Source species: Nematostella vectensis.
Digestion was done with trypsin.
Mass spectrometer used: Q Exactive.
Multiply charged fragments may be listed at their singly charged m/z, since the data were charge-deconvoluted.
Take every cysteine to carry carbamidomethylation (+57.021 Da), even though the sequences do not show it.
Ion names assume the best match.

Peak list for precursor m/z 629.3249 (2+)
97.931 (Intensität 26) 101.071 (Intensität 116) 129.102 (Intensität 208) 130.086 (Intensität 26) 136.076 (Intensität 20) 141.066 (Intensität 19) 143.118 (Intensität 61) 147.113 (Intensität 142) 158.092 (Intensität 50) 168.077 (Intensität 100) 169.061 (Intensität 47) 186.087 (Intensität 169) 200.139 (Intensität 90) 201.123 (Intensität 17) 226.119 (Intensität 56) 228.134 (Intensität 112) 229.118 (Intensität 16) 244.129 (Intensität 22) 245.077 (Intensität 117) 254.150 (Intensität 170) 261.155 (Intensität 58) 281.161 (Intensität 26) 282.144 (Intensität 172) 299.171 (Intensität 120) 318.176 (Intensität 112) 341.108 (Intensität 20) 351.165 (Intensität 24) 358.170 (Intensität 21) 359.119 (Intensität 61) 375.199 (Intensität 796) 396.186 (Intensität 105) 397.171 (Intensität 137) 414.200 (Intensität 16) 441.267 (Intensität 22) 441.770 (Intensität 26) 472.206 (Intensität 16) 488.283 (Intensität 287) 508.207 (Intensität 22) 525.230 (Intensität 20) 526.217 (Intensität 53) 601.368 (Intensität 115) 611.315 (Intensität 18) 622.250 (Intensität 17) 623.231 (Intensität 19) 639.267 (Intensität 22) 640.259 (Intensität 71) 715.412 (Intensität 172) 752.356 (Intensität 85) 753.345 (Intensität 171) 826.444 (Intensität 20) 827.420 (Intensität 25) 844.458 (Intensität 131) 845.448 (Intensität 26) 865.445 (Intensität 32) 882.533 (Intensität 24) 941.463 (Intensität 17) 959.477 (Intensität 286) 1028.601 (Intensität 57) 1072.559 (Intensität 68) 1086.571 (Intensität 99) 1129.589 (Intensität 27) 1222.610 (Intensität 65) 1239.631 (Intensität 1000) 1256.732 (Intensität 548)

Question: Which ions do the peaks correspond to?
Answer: a1 at 101.071, y1-H2O at 129.102, y1-NH3 at 130.086, y1 at 147.113, a2 at 158.092, b2-H2O at 168.077, b2-NH3 at 169.061, b2 at 186.087, int NL-CO at 200.139, int ID-CO at 201.123, int NL at 228.134, int ID at 229.118, y2-NH3 at 244.129, int DE at 245.077, y2 at 261.155, b3-H2O at 281.161, b3-NH3 at 282.144, b3 at 299.171, y3 at 318.176, int DEN-H2O at 341.108, y4-NH3 at 358.170, int DEN at 359.119, y4 at 375.199, b4-H2O at 396.186, b4-NH3 at 397.171, b4 at 414.200, int IDEN at 472.206, y5 at 488.283, b5-H2O at 525.230, b5-NH3 at 526.217, y6 at 601.368, b6-H2O at 639.267, b6-NH3 at 640.259, y7 at 715.412, b7-H2O at 752.356, b7-NH3 at 753.345, y8-H2O at 826.444, y8-NH3 at 827.420, y8 at 844.458, b8-H2O at 865.445, y9-H2O at 941.463, y9 at 959.477, y10 at 1072.559, y11 at 1129.589

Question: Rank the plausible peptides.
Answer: {"QGIDENLIGGNK": "high"}

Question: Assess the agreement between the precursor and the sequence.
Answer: With a calculated m/z of 629.3253, the error comes to -0.7 ppm.

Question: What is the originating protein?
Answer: TCTP domain-containing protein (NEMVEDRAFT_v1g132059, A7SUA9), residues 2 to 13.

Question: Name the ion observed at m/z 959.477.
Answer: Peak at m/z 959.477, assigned y9: the last 9 residues (DENLIGGNK), charge 1+.